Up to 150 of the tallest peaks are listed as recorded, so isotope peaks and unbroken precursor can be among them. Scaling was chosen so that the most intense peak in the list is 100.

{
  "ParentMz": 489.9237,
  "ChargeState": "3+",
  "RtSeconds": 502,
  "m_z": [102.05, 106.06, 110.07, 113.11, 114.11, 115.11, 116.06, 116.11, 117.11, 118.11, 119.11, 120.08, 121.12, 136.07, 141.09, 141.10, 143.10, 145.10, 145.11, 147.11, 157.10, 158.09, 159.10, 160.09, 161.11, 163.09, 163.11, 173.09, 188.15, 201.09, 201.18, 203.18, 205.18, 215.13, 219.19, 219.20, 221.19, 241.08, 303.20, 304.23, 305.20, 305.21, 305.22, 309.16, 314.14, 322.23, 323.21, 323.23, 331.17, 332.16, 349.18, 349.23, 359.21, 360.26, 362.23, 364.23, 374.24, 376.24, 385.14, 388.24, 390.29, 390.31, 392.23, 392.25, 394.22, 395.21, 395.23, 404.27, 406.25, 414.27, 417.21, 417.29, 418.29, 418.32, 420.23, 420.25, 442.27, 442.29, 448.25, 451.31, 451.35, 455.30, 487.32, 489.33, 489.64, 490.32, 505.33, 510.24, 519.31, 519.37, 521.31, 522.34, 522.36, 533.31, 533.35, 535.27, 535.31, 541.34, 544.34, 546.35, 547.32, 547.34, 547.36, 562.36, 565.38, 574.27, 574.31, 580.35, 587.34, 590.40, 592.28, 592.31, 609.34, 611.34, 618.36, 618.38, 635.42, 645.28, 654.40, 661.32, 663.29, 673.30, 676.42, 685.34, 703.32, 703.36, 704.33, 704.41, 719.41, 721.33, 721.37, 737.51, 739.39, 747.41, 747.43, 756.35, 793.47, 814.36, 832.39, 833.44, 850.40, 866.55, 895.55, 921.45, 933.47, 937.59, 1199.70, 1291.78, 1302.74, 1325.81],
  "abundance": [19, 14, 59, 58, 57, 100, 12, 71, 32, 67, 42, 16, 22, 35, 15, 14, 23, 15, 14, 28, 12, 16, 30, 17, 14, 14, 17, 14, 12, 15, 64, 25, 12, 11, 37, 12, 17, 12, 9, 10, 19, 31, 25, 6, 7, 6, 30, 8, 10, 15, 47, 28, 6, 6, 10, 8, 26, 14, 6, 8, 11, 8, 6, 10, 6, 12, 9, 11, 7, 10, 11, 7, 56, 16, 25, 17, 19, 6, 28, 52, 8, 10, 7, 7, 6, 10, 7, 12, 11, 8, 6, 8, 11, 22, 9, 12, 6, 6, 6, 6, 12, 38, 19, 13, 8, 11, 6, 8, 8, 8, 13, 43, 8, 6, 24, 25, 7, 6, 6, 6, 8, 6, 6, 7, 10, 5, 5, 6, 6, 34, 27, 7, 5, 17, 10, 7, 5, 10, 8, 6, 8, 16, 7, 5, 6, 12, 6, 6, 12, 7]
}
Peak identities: 115.11 reporter, 116.11 reporter, 118.11 reporter, 113.11 reporter, 114.11 reporter, 418.29 b1, 349.18 y3, 592.31 y6, 119.11 reporter, 547.34 b2, 721.33 y7, 117.11 reporter, 448.25 y4, 618.38 b3, 121.12 reporter, 102.05 immonium E, 747.41 b4, 158.09 y1-NH3, 332.16 y3-NH3, 535.27 y5, 331.17 y3-H2O, 832.39 y8-H2O, 850.40 y8, 933.47 b6
Sequence: (+304.21)-IEAEEGSVSSR
Conf.: confident, 99%
Mods: an iTRAQ 8-plex tag on the N-terminus
Elemental formula: C53[13C]7H102N17[15N]O24
Error: -1.8 ppm
Matched intensity: 34%
Bonds covered: 8 of 10
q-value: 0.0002
Neutral mass: 1466.749 Da
Residues the ladder does not order: S9-R11

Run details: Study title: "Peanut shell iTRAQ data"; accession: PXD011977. The sample comes from Arachis hypogaea. The sample: run type: fraction series; material: shell; extract: high-pH reversed-phase peptide fraction; itraq channels: mixed treatment conditions. Proteins were proteolysed with trypsin. For these measurements the instrument was TripleTOF 5600.